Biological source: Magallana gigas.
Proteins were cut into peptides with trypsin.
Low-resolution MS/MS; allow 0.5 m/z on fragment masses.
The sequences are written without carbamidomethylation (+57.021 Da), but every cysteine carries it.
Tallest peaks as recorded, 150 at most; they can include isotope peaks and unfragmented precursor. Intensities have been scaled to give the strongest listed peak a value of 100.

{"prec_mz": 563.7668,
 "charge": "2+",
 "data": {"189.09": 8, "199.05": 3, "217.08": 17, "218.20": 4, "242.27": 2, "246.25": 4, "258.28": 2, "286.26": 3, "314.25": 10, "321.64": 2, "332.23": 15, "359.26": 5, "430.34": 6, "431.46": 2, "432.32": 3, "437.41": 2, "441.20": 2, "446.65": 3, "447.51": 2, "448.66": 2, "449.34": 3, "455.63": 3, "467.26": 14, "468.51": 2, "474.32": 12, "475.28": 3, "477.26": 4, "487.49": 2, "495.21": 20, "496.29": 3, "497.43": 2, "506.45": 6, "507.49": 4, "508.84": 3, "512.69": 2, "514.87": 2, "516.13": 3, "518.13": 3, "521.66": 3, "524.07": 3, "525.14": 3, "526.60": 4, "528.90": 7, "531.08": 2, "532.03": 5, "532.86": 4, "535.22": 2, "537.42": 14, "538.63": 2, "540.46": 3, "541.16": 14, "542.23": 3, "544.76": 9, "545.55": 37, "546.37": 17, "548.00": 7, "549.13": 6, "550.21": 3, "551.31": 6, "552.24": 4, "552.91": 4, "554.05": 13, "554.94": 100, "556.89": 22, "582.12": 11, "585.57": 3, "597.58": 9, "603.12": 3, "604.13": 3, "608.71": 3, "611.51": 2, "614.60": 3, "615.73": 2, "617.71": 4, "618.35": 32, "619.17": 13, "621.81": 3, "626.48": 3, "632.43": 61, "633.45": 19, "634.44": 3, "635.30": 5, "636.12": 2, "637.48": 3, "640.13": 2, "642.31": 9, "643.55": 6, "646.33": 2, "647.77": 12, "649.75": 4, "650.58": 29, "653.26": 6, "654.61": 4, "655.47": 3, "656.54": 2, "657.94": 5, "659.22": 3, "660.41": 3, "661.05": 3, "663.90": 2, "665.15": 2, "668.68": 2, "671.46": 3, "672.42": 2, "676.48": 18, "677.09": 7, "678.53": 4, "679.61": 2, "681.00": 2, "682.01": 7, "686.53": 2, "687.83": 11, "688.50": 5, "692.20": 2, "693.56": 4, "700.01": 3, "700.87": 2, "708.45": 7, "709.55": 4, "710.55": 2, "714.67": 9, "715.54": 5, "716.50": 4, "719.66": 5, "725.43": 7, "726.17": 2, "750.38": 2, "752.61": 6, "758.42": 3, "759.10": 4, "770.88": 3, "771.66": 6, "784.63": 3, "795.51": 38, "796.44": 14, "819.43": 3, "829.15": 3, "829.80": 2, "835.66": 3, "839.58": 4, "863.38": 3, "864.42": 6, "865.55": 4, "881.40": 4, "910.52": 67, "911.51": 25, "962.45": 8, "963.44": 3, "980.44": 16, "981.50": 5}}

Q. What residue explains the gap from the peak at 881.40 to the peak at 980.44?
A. The residue matching the gap of 99.04 is valine (V), residue mass 99.07.

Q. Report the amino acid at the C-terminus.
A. Lysine (K).

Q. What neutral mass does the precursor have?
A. 1125.519 Da [(m/z − 1.00728) × 2].

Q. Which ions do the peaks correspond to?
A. [(554.94, "precursor-H2O^2"), (910.52, "y8"), (632.43, "y6"), (795.51, "y7"), (545.55, "y5"), (911.51, "y8 13C"), (495.21, "b4"), (633.45, "y6 13C"), (217.08, "b2"), (546.37, "y5 13C"), (980.44, "b9"), (332.23, "b3"), (796.44, "y7 13C"), (467.26, "a4"), (474.32, "y4"), (582.12, "b5"), (314.25, "b3-H2O"), (189.09, "a2"), (962.45, "b9-H2O"), (653.26, "b6"), (359.26, "y3"), (981.50, "b9 13C"), (635.30, "b6-H2O"), (881.40, "b8"), (246.25, "y2"), (477.26, "b4-H2O"), (496.29, "b4 13C"), (963.44, "b9-H2O 13C"), (475.28, "y4 13C"), (863.38, "b8-H2O"), (636.12, "b6-H2O 13C")]

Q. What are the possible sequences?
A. DTDYSADLVK
Chance of being right: 0.99

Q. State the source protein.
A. Choline transporter-like protein (CGI_10020454, K1RSZ8), residues 142 to 151.

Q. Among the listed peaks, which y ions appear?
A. y2, y3, y4, y5, y6, y7 and y8.

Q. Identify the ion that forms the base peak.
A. That peak, m/z 554.94, is precursor-H2O^2: the whole peptide after loss of water.